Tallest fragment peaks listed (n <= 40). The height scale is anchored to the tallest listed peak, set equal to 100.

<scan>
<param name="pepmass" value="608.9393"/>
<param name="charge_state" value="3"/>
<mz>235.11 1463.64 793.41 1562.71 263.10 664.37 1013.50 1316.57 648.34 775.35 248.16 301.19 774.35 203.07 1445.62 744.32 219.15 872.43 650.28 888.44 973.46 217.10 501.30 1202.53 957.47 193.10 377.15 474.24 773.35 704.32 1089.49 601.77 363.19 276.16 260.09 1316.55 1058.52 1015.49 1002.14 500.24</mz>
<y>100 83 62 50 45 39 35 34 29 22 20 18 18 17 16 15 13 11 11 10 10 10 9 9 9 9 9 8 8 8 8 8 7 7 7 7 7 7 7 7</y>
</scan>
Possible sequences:
1) DFVFNNDTKDEHDTK: 99%
Elemental formula: C78H113N21O30
Calculated monoisotopic mass: 1823.7962 Da
Error: -0.1 ppm
Organism: Saccharomyces cerevisiae
Peaks accounted for:
- y2, 248.16
- y3, 363.19
- y4, 500.24
- y6, 744.32
- y8, 973.46
- y10, 1202.53
- y10++, 601.77
- y11, 1316.57
- y12, 1463.64
- y13, 1562.71
- b2, 263.10
- y11-NH3++, 650.28
- y13-NH3++, 773.35
- a2, 235.11

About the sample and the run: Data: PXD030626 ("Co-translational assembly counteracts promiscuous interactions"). The biological material was derived from Saccharomyces cerevisiae. Recorded for this sample: material: affinity pull-down eluate. Digestion protease: trypsin. MS instrument: Orbitrap Fusion Lumos. Fragments with a clear isotope pattern were recalculated as singly charged ions.